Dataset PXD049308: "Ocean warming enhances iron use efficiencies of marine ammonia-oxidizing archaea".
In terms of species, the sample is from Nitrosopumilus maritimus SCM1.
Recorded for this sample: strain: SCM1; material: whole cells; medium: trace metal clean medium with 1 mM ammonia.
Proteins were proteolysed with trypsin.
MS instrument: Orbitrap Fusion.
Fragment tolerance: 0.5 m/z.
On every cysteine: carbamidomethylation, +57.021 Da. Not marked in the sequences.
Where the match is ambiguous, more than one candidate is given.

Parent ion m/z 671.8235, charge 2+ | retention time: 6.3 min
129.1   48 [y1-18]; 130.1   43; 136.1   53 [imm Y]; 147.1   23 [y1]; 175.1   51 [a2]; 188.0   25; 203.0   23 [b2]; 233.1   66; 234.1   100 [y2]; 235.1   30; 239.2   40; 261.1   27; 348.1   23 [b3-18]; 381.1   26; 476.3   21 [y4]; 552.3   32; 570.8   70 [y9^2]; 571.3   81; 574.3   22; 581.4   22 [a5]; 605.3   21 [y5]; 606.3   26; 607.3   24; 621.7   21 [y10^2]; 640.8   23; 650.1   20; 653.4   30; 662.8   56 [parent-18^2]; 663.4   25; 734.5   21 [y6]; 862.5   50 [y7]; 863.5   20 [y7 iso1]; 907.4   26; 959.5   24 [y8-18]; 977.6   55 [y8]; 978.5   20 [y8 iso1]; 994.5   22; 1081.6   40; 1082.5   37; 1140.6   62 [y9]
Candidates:
1. TTYDKEELESK | 0.99
Precursor mass error: +1.8 ppm
Intensity explained: 54%
Bonds covered: 9 of 10
Source protein: Heat shock protein DnaJ domain protein (Nmar_0737, A9A4E4)
Taxon: Nitrosopumilus maritimus
Precursor neutral mass: 1341.632 Da
Order taken from the database: L8-E9